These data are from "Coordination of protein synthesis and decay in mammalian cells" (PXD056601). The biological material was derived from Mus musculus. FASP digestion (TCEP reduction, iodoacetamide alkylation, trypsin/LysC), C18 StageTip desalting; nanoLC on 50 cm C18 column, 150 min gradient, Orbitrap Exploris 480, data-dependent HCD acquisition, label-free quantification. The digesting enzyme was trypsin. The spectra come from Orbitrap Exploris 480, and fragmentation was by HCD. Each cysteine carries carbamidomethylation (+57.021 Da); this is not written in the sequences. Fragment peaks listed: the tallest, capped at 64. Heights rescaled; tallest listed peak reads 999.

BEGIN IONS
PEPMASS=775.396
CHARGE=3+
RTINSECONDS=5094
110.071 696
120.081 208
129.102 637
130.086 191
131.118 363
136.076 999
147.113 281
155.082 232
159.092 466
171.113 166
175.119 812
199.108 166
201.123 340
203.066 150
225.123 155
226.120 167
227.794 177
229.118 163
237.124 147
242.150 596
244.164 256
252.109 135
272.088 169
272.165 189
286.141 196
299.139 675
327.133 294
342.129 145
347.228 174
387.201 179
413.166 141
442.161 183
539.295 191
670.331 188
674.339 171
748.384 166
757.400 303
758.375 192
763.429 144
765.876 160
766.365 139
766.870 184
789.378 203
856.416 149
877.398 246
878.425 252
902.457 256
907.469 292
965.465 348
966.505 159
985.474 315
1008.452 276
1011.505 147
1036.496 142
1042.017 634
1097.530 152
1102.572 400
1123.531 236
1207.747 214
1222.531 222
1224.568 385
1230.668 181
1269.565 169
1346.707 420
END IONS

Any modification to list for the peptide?
Modifications to report: none.

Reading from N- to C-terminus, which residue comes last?
R = arginine.

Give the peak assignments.
y1 +R: 175.12
y6: 789.38
y7 +L: 902.46
y9 +SI: 1102.57
y10 +K: 1230.67
y16^2: 985.47
y17^2 +L: 1042.02
b2 +LQ: 242.15
b17^2: 1011.51
y18-NH3^2: 1097.53
b2-NH3: 225.12
immonium H: 110.07

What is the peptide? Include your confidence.
1. LQLEETDHQKSILDEELQR - almost certain, 99%

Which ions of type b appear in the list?
b2 and b17.